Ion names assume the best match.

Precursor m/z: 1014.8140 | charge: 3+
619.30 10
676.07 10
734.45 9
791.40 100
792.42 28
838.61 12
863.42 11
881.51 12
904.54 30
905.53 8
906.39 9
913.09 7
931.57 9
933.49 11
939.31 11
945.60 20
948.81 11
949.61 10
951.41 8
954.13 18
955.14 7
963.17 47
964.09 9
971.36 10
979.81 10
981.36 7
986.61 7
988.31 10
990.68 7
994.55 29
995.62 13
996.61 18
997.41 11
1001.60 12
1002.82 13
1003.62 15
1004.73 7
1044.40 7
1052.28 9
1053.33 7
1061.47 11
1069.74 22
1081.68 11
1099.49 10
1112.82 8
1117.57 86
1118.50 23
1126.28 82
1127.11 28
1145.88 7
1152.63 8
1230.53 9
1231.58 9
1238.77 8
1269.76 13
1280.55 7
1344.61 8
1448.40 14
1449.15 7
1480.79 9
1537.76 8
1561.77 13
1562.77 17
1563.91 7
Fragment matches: 619.30 y5, 734.45 y6, 791.40 y7, 904.54 y8, 1117.57 y10, 1230.53 y11, 1344.61 y12, 1561.77 y14, 881.51 y16^2+, 945.60 y17^2+, 981.36 y18^2+, 1238.77 y23^2+, 863.42 b8, 994.55 b9, 1152.63 b11, 1280.55 b12, 1480.79 b14, 1537.76 b15, 906.39 b17^2+, 963.17 b18^2+, 1069.74 b20^2+, 1126.28 b21^2+, 1269.76 b24^2+, 1448.40 b27^2+, 954.13 b18-H2O^2+, 1003.62 b19-H2O^2+, 792.42 y7 M+1, 905.53 y8 M+1, 995.62 b9 M+1, 1118.50 y10 M+1
Candidate sequences:
1) AENHNLALMSAQSIGC(cam)NIVNIGDDDLEK isolated at M+1 (confidence 0.90)
Theoretical neutral mass: 3040.4230 Da; Intensity explained: 66%; Bonds covered: 17 of 27

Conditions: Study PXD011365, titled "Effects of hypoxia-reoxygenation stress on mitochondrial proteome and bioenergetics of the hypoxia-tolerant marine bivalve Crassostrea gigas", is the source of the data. Species of origin: Magallana gigas. Proteins were digested with trypsin. Low-resolution MS/MS; allow 0.5 m/z on fragment masses.